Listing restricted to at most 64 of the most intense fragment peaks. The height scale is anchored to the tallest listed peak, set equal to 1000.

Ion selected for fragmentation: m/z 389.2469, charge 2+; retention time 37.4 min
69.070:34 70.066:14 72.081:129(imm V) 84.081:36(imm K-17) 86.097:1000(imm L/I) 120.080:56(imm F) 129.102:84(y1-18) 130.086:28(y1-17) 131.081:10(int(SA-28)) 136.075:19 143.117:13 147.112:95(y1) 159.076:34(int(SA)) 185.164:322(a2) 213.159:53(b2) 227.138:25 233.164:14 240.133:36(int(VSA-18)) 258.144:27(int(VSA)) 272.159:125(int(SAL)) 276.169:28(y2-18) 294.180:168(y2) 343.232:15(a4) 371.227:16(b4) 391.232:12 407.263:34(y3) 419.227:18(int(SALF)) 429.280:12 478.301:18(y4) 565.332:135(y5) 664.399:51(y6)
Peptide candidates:
  IVSALFK [high]
Chemical formula: C38H64N8O9
Calculated monoisotopic mass: 776.4796 Da
Error: -0.5 ppm
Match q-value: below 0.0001
From protein: Uncharacterized protein (PHATRDRAFT_37959, B7G4J1)
Position in protein: 137-143
Organism: Phaeodactylum tricornutum
Observed mass: 776.479 Da

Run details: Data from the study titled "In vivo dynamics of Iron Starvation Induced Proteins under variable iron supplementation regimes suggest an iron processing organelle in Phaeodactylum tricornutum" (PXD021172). organism=Phaeodactylum tricornutum. The proteins were cleaved with trypsin. These spectra were measured on Q Exactive Plus.